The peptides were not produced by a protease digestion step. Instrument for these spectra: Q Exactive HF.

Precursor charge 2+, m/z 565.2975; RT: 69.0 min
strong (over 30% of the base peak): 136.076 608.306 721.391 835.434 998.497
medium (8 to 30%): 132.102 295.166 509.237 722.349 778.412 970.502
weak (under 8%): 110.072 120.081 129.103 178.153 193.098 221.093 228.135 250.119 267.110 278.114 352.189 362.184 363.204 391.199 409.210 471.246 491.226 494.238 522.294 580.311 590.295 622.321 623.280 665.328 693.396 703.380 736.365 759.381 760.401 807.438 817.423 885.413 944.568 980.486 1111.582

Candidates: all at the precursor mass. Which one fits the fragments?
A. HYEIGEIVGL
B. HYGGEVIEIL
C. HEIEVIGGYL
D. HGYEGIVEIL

Answer: C

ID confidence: 99%
Identified fragments: 110.072 (Imm-H), 132.102 (y1), 136.076 (Imm-Y), 193.098 (int GY-28), 221.093 (int GY), 228.135 (int IGG), 267.110 (b2), 278.114 (int GGY), 295.166 (y2), 352.189 (y3), 362.184 (b3-18), 391.199 (y4-18), 409.210 (y4), 471.246 (int EIEV), 491.226 (b4-18), 509.237 (b4), 522.294 (y5), 580.311 (a5), 590.295 (b5-18), 608.306 (b5), 693.396 (a6), 703.380 (b6-18), 721.391 (b6), 760.401 (b7-18), 778.412 (b7), 807.438 (a8), 817.423 (b8-18), 835.434 (b8), 970.502 (a9), 980.486 (b9-18), 998.497 (b9)